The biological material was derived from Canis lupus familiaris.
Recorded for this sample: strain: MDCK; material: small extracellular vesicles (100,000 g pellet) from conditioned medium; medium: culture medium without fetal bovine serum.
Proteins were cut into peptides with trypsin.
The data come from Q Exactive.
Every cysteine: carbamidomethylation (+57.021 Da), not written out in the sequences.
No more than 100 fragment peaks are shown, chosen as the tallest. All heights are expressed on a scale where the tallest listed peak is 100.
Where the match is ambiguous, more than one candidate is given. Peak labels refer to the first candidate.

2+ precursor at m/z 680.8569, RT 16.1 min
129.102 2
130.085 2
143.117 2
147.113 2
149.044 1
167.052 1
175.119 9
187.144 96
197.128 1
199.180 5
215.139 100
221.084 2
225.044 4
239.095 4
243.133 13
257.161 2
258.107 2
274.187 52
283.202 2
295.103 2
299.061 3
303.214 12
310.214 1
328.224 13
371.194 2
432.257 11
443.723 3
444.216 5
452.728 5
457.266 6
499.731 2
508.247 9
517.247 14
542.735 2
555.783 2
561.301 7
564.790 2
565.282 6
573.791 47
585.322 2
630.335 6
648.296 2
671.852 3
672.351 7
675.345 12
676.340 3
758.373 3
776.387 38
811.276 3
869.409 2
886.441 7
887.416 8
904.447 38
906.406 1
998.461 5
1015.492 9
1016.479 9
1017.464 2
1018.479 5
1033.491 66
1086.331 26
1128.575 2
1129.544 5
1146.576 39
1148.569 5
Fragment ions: y1 +K at 147.113 | y2 +R at 303.214 | y3 +E at 432.257 | y4 +E at 561.301 | y5 +N at 675.345 | y6 +T at 776.387 | y7 +Q at 904.447 | y7^2+ at 452.728 | y8 +E at 1033.491 | y8^2+ at 517.247 | y9 +I at 1146.576 | y9^2+ at 573.791 | y10^2+ +L at 630.335 | b2 +TL at 215.139 | b3 +I at 328.224 | b4 +E at 457.266 | b5 +Q at 585.322 | y1-H2O at 129.102 | y1-NH3 at 130.085 | y6-H2O at 758.373 | y7-H2O at 886.441 | y7-NH3 at 887.416 | y7-H2O^2+ at 443.723 | y7-NH3^2+ at 444.216 | y8-H2O at 1015.492 | y8-H2O^2+ at 508.247 | y9-H2O at 1128.575 | y9-NH3 at 1129.544 | y9-H2O^2+ at 564.790 | y9-NH3^2+ at 565.282 | b2-H2O at 197.128 | b3-H2O at 310.214 | a2 at 187.144 | p-H2O^2+ at 671.852 | p-NH3^2+ at 672.351 | IE internal at 243.133 | EQ internal at 258.107 | IEQ internal at 371.194
Putative IDs:
1) TLIEQTNEERK (99%)
Modifications: none | Elemental formula: C56H97N17O22 | Calculated mass: 1359.6994 Da | Error: -0.1 ppm | Backbone bonds with an ion: 10 of 10 | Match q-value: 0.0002 | Protein's organism: Canis lupus | Stretches of unproven order: none